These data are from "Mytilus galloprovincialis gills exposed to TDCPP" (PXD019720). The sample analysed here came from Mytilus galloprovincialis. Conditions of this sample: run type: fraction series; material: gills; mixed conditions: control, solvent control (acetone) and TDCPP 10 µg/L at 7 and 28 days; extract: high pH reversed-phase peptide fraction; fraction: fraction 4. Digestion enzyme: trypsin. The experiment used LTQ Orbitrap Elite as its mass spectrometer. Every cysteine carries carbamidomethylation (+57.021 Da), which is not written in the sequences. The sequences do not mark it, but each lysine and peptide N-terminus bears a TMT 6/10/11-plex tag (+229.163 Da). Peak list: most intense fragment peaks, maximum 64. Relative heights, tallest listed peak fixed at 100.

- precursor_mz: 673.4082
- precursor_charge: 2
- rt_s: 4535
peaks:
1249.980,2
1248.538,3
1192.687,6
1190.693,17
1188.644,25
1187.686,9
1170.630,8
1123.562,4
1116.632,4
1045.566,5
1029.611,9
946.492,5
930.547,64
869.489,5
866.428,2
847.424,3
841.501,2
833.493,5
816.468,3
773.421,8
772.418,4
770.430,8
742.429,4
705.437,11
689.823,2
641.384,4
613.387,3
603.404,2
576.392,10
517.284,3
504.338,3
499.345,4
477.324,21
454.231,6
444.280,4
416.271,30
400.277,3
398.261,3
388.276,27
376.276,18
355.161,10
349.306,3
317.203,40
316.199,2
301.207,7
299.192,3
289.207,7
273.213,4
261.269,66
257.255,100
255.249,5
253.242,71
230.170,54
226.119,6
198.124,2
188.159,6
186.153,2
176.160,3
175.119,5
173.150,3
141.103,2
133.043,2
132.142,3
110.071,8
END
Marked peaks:
* 930.547 = y6
* 230.170 = tag ion
* 317.203 = b1
* 416.271 = b2
* 388.276 = a2
* 477.324 = y2
* 376.276 = y1
* 705.437 = y4
* 576.392 = y3
* 355.161 = internal PQE
* 1029.611 = y7
* 770.430 = b5
* 289.207 = a1
* 454.231 = internal VPQE
* 869.489 = b6
* 833.493 = y5
* 641.384 = b4
* 742.429 = a5
* 398.261 = b2-H2O
* 816.468 = y5-NH3
* 613.387 = a4
* 841.501 = a6
Likeliest peptide: SVPQEVTK
Confidence: 99%
Modifications: only the fixed ones
Chemical formula: C54[13C]8H106N12[15N]2O18
Intensity explained: 44%
Protein match: Arrestin C-terminal-like domain-containing protein (MGAL_10B040211, A0A8B6CM54)
Location: 233-240
Taxon: Mytilus galloprovincialis
Observed mass: 1344.802 Da